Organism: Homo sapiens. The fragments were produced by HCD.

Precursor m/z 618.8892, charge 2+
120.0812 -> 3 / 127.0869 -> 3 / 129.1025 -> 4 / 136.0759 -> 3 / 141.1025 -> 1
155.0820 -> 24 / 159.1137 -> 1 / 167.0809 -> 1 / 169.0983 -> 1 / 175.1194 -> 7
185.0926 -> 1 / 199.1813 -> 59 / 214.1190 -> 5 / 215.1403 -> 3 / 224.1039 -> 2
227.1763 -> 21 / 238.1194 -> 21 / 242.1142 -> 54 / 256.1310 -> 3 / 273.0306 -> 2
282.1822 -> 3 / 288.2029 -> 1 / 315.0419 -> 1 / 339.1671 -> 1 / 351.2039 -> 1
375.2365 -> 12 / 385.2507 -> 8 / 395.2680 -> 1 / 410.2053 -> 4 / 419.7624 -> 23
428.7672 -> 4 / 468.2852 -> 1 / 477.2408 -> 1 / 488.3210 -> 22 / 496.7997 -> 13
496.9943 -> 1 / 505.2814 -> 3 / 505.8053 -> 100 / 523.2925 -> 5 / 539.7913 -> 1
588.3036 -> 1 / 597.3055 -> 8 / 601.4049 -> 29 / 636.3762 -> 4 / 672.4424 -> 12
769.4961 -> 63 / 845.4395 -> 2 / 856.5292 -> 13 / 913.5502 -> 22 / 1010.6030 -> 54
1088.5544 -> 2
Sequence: IIPGSPAIISIR 0.99
Mods: none
Calculated mass: 1235.7602 Da
Precursor error: +3.0 ppm
Share of listed intensity explained: 93%
Observed mass: 1235.764 Da
Residues the ladder does not order: none
Annotation:
120.0812 -> 3 (n/a) / 127.0869 -> 3 (internal PG-CO) / 129.1025 -> 4 (n/a) / 136.0759 -> 3 (n/a) / 141.1025 -> 1 (internal PA-CO)
155.0820 -> 24 (internal PG) / 159.1137 -> 1 (n/a) / 167.0809 -> 1 (internal SP-H2O) / 169.0983 -> 1 (internal PA) / 175.1194 -> 7 (y1)
185.0926 -> 1 (internal SP) / 199.1813 -> 59 (a2) / 214.1190 -> 5 (n/a) / 215.1403 -> 3 (n/a) / 224.1039 -> 2 (internal PGS-H2O)
227.1763 -> 21 (b2) / 238.1194 -> 21 (internal SPA-H2O) / 242.1142 -> 54 (internal PGS) / 256.1310 -> 3 (internal SPA) / 273.0306 -> 2 (n/a)
282.1822 -> 3 (internal PAI) / 288.2029 -> 1 (y2) / 315.0419 -> 1 (n/a) / 339.1671 -> 1 (internal PGSP) / 351.2039 -> 1 (n/a)
375.2365 -> 12 (y3) / 385.2507 -> 8 (y7++) / 395.2680 -> 1 (internal PAII) / 410.2053 -> 4 (internal PGSPA) / 419.7624 -> 23 (y8-H2O++)
428.7672 -> 4 (y8++) / 468.2852 -> 1 (b5) / 477.2408 -> 1 (n/a) / 488.3210 -> 22 (y4) / 496.7997 -> 13 (y10-H2O++)
496.9943 -> 1 (n/a) / 505.2814 -> 3 (n/a) / 505.8053 -> 100 (y10++) / 523.2925 -> 5 (internal PGSPAI) / 539.7913 -> 1 (n/a)
588.3036 -> 1 (n/a) / 597.3055 -> 8 (n/a) / 601.4049 -> 29 (y5) / 636.3762 -> 4 (b7) / 672.4424 -> 12 (y6)
769.4961 -> 63 (y7) / 845.4395 -> 2 (n/a) / 856.5292 -> 13 (y8) / 913.5502 -> 22 (y9) / 1010.6030 -> 54 (y10)
1088.5544 -> 2 (n/a)